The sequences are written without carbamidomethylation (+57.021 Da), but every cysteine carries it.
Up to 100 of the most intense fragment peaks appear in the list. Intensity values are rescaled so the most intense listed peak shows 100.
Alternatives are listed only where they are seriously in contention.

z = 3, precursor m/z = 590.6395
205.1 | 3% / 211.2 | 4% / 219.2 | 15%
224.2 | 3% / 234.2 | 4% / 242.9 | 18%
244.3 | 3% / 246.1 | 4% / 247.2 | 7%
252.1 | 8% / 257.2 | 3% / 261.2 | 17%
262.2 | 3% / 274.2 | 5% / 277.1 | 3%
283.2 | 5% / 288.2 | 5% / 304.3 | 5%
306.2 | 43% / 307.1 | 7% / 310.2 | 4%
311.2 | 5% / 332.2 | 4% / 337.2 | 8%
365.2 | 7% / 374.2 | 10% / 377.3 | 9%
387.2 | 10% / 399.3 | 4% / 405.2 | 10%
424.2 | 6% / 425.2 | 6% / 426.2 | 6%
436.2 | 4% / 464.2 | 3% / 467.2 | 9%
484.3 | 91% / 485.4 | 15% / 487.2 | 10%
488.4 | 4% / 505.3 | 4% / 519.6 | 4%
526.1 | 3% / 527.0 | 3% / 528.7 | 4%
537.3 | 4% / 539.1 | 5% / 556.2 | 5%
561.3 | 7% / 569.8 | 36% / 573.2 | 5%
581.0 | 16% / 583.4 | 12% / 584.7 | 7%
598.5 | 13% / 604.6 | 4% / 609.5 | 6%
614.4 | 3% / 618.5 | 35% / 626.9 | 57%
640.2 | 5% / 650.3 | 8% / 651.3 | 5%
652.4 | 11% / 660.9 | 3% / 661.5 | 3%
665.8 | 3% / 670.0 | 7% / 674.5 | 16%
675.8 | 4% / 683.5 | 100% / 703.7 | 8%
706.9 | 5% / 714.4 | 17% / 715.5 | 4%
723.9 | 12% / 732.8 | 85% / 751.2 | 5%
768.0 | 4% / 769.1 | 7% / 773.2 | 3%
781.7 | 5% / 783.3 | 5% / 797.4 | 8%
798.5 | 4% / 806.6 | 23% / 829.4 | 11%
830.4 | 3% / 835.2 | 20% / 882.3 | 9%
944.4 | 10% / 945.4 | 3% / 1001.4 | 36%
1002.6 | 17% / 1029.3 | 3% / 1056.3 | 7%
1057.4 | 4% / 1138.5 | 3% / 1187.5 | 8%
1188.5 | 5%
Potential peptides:
1. TGFVLGGHGDDMVPLVR [0.99]
Molecular formula: C78H124N22O23S
Error: +2.0 ppm
Explained intensity: 63%
Bond coverage: 15 of 16
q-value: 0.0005
Source protein: Malate dehydrogenase (mdh, P49814)
Protein positions: 173-189
Protein's organism: Bacillus subtilis
Measured neutral mass: 1768.897 Da
Fragment ions: 242.9 [y4++]; 274.2 [y2]; 306.2 [b3]; 387.2 [y3]; 405.2 [b4]; 467.2 [y4-NH3]; 484.3 [y4]; 485.4 [y4 M+1]; 528.7 [b11++]; 569.8 [y10++]; 583.4 [y5]; 598.5 [y11++]; 626.9 [y12++]; 674.5 [y13-H2O++]; 683.5 [y13++]; 714.4 [y6]; 715.5 [y6 M+1]; 723.9 [y14-H2O++]; 732.8 [y14++]; 797.4 [y15-H2O++]; 806.6 [y15++]; 829.4 [y7]; 830.4 [y7 M+1]; 835.2 [y16++]; 944.4 [y8]; 945.4 [y8 M+1]; 1001.4 [y9]; 1002.6 [y9 M+1]; 1138.5 [y10]; 1187.5 [b12]; 1188.5 [b12 M+1]

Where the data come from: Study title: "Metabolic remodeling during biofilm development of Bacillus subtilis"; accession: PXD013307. The biological source of the sample is Bacillus subtilis subsp. subtilis NCIB 3610 = ATCC 6051 = DSM 10. The digest was prepared with trypsin. Fragmented by HCD. Fragment tolerance: 0.5 m/z.